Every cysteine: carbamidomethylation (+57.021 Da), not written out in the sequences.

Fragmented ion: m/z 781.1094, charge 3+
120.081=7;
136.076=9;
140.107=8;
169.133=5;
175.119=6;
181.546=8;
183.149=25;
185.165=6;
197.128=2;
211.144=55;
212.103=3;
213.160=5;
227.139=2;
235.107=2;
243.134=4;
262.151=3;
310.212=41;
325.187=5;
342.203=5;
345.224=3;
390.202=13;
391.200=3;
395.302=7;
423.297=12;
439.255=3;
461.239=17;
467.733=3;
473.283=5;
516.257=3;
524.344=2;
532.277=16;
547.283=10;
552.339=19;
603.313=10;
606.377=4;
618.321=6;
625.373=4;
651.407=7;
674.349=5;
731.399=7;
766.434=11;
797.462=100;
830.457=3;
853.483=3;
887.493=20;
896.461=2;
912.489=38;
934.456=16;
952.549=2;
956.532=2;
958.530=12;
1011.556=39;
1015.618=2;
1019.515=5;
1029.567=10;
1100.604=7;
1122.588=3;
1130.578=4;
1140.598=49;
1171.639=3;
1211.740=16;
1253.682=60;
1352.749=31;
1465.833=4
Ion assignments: -
Likeliest peptide: no confident match
Measured neutral mass: 2340.306 Da

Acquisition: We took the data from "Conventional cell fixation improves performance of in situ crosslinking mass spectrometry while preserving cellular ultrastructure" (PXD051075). Species listed for the study: Escherichia coli and Homo sapiens. Sample details: strain: A549; material: cells; treatment: 4% formaldehyde fixation; dose: 1 mM labeling reagent; time: 30 min labeling; medium: Ham's F-12K with 10% FBS. Protein cleavage by trypsin. Note that the data were acquired on Orbitrap Eclipse with HCD fragmentation.